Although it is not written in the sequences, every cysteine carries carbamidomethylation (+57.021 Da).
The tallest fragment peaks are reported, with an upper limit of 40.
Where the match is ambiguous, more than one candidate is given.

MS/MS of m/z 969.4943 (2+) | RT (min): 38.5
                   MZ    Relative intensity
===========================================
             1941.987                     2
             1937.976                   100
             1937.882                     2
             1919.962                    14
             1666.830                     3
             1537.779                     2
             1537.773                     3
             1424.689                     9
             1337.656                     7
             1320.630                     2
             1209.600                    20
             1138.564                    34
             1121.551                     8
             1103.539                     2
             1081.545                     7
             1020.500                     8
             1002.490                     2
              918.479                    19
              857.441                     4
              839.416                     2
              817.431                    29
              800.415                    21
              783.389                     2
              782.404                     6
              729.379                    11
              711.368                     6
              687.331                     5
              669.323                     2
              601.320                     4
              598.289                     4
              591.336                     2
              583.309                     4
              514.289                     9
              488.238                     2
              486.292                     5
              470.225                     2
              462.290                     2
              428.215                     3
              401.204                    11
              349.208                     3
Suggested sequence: LSAELSQAGYTPEELTTK
Estimated probability: 99%
Mods: none
Elemental formula: C84H136N20O32
Calculated monoisotopic mass: 1936.9630 Da
Precursor error: +5.7 ppm
Bond coverage: 12 of 17
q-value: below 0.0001
Protein match: OsmC family peroxiredoxin (D1632_03025, A0A3M7LFJ7)
Residues: 62-79
Taxon: Chryseobacterium nematophagum
Neutral mass: 1936.974 Da
What each peak is:
349.208: y3
401.204: b4
462.290: y4
486.292: a5
514.289: b5
583.309: b6-18
591.336: y5
601.320: b6
711.368: b7-18
729.379: b7
782.404: b8-18
783.389: b8-17
800.415: b8
817.431: y7
839.416: b9-18
857.441: b9
918.479: y8
1002.490: b10-18
1020.500: b10
1081.545: y9
1103.539: b11-18
1121.551: b11
1138.564: y10
1209.600: y11
1320.630: y12-17
1337.656: y12
1424.689: y13
1537.773: y14
1666.830: y15
1937.976: precursor

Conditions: The sample comes from Chryseobacterium nematophagum. enzyme=trypsin. Spectrometer: timsTOF HT.